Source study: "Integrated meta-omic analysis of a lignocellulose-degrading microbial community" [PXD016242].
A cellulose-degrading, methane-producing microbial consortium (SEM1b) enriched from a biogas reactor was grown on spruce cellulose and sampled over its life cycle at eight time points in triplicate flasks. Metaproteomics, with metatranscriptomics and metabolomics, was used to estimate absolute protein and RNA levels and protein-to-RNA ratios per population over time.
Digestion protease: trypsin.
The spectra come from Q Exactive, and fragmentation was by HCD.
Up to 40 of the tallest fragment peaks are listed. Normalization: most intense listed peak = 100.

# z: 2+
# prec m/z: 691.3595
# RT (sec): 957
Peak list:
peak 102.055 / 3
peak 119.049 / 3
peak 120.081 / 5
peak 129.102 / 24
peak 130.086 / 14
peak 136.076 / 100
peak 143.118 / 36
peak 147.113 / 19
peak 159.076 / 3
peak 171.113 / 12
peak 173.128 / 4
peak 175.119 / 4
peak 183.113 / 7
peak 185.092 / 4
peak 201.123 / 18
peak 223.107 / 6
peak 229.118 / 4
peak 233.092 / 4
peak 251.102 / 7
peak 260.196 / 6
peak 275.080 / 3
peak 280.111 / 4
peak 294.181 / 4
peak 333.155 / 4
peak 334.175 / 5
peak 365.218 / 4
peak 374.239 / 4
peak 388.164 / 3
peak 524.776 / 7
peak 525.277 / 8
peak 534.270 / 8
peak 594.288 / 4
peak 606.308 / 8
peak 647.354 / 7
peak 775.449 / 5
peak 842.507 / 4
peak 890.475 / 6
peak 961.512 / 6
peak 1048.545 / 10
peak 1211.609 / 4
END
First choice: GLYSADKLC[+57.0215]NIK - very strong, 99%
Calculated mass: 1380.7071 Da | Bonds covered: 10 of 11 | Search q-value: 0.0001 | Source protein: Hydrogenase, Fe-only (Cthe_0430, A3DCI9) | Residues: 520-531 | Species: Acetivibrio thermocellus
Annotation: y1 = 147.11, y2 = 260.20, y3 = 374.24, y4 = 534.27, y5 = 647.35, y6 = 775.45, y7 = 890.48, y8 = 961.51, y9 = 1048.55, y9++ = 524.78, y10 = 1211.61, y10++ = 606.31, b2 = 171.11, b3 = 334.18, y1-H2O = 129.10, y1-NH3 = 130.09, a2 = 143.12, SA internal = 159.08, YS-CO internal = 223.11, YS-H2O internal = 233.09, YS internal = 251.10, C[+57.0215]N internal = 275.08, LC[+57.0215]N internal = 388.16, imm Y = 136.08, y9++ isotope = 525.28